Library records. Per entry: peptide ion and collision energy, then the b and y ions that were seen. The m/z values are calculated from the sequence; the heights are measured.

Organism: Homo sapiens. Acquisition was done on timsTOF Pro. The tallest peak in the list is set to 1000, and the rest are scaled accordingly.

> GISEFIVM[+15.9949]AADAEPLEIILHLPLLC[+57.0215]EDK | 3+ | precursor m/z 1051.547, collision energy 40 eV
534.26 -> 533 <b5>
647.34 -> 860 <b6>
675.88 -> 84 <y11++>
746.41 -> 430 <b7>
893.44 -> 776 <b8>
902.01 -> 1000 <y15++>
964.48 -> 551 <b9>
1059.56 -> 935 <y18++>
1140.10 -> 523 <b21++>

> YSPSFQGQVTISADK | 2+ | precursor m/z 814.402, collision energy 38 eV
333.18 -> 825 <y3>
420.21 -> 500 <y4>
435.19 -> 775 <b4>
533.29 -> 575 <y5>
582.26 -> 525 <b5>
634.34 -> 1000 <y6>
710.31 -> 358 <b6>
733.41 -> 883 <y7>
767.34 -> 667 <b7>
861.47 -> 917 <y8>
918.49 -> 942 <y9>
1046.55 -> 533 <y10>
1193.62 -> 342 <y11>

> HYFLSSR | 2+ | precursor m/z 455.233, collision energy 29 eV
301.13 -> 798 <b2>
349.18 -> 731 <y3>
462.27 -> 739 <y4>
609.34 -> 1000 <y5>
772.40 -> 642 <y6>

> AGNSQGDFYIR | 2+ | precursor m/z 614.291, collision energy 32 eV
243.11 -> 626 <b3>
288.20 -> 725 <y2>
330.14 -> 908 <b4>
451.27 -> 847 <y3>
458.20 -> 771 <b5>
598.33 -> 702 <y4>
713.36 -> 687 <y5>
770.38 -> 1000 <y6>
898.44 -> 160 <y7>
985.47 -> 626 <y8>
1099.52 -> 275 <y9>